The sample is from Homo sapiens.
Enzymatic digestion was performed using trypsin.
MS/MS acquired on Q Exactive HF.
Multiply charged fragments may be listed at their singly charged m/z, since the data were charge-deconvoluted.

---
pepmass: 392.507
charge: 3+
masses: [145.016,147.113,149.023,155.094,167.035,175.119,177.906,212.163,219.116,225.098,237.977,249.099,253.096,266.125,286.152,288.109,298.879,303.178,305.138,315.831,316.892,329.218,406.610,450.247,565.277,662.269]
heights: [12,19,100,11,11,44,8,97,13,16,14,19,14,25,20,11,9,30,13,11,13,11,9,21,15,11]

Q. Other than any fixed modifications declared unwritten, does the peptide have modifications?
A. Negative.

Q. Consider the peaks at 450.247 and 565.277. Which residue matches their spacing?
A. For a gap of 115.030, the match is aspartate (D), with residue mass 115.027.

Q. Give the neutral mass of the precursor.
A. 1174.499 Da, found by subtracting 1.00728 from the m/z and multiplying the difference by 3.

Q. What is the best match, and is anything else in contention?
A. HQTEDDFQR
Estimated probability: 99%
Close rivals: -

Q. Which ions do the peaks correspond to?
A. 175.119 = y1+ | 249.099 = b2-NH3+ | 266.125 = b2+ | 286.152 = y2-NH3+ | 303.178 = y2+ | 450.247 = y3+ | 565.277 = y4+

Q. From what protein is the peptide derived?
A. Mediator of RNA polymerase II transcription subunit 1 (MED1, Q15648), residues 702 to 710.

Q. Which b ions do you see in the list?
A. b2.